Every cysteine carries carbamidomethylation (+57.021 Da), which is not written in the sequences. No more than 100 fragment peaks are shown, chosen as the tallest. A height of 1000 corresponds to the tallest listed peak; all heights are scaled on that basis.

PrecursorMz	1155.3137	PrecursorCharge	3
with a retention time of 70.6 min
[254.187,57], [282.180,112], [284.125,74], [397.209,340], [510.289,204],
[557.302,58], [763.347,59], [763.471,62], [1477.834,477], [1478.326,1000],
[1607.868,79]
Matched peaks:
282.180  internal PAI
284.125  internal DPA
397.209  b_4
510.289  b_5
557.302  y_5
1477.834  y_29++
1478.326  y_29++ isotope
1607.868  y_16
Leading candidate: IDPAIPVVVLSTAHPAKFPEAVQAATGLLPSTPR, tentative, 60%; another sequence or form, tentative, 40%

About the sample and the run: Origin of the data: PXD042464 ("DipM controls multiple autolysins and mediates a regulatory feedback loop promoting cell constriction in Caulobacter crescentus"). Sample from Caulobacter vibrioides. Sample conditions: strain: NA1000 derivative; material: cells; extract: anti-FLAG co-immunoprecipitation after formaldehyde crosslinking. Proteolytic enzyme: trypsin. Instrument used: Q Exactive Plus. Fragmentation used: HCD.